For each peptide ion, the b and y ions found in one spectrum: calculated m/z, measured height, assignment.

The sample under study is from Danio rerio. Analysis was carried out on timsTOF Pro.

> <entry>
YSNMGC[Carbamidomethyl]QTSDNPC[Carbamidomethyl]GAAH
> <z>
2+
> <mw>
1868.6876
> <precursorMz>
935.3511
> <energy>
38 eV
227.114		80 <y2>
298.151		45 <y3>
355.172		39 <y4>
365.146		100 <b3>
496.186		34 <b4>
515.203		43 <y5>
553.208		28 <b5>
612.256		67 <y6>
713.238		20 <b6>
726.299		48 <y7>
841.297		47 <b7>
841.326		11 <y8>
928.358		47 <y9>
942.344		9 <b8>
1029.405		22 <y10>
1144.403		15 <b10>
1157.464		45 <y11>
1258.446		35 <b11>
1317.495		9 <y12>
1374.516		25 <y13>

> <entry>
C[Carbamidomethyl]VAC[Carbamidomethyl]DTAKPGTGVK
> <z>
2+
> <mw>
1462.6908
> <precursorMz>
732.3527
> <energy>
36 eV
260.106		23 <b2>
331.143		23 <b3>
404.250		69 <y4>
461.272		24 <y5>
491.174		36 <b4>
558.325		100 <y6>
606.201		41 <b5>
686.420		10 <y7>
707.249		9 <b6>
778.286		11 <b7>
858.504		23 <y9>
906.381		44 <b8>
973.531		45 <y10>
1133.562		23 <y11>
1317.593		34 <b13>

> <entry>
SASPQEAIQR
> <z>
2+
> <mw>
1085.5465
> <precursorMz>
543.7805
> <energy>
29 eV
246.108		49 <b3>
303.178		24 <y2>
416.262		55 <y3>
487.299		46 <y4>
616.341		79 <y5>
744.400		40 <y6>
841.453		100 <y7>
912.442		9 <b9>
928.485		19 <y8>

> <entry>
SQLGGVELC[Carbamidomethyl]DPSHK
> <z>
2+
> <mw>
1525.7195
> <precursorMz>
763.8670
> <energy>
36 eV
329.182		87 <b3>
443.225		35 <b5>
468.257		100 <y4>
542.293		26 <b6>
583.283		15 <y5>
671.336		26 <b7>
743.314		13 <y6>
784.420		10 <b8>
856.398		42 <y7>
944.451		10 <b9>
985.441		27 <y8>
1084.509		14 <y9>
1198.552		10 <y11>
1311.636		51 <y12>